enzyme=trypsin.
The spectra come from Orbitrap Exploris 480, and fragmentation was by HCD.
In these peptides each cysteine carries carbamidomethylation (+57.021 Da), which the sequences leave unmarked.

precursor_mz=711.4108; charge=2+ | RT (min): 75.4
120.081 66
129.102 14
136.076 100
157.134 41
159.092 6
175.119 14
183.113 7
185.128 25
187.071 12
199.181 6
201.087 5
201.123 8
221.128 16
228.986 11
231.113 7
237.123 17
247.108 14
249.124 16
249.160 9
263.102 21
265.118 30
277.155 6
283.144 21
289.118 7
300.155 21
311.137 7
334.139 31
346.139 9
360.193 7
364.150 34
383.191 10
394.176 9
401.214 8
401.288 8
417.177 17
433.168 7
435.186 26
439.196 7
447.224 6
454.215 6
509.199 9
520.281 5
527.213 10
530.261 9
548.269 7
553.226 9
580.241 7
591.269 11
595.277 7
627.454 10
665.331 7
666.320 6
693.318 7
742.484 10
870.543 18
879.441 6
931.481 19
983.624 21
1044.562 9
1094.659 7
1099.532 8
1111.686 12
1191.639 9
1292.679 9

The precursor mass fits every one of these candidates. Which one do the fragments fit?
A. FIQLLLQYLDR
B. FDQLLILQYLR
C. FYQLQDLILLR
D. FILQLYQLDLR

Select C (FYQLQDLILLR). Totals of matched b and y ions: 1 for A, 2 for B, 9 for C and 1 for D.

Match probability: 0.99
Assignments: [(120.08, "F immonium"), (136.08, "Y immonium"), (175.12, "y1"), (283.14, "a2"), (311.14, "b2"), (401.29, "y3"), (439.20, "b3"), (627.45, "y5"), (742.48, "y6"), (870.54, "y7"), (983.62, "y8"), (1094.66, "y9-17"), (1111.69, "y9")]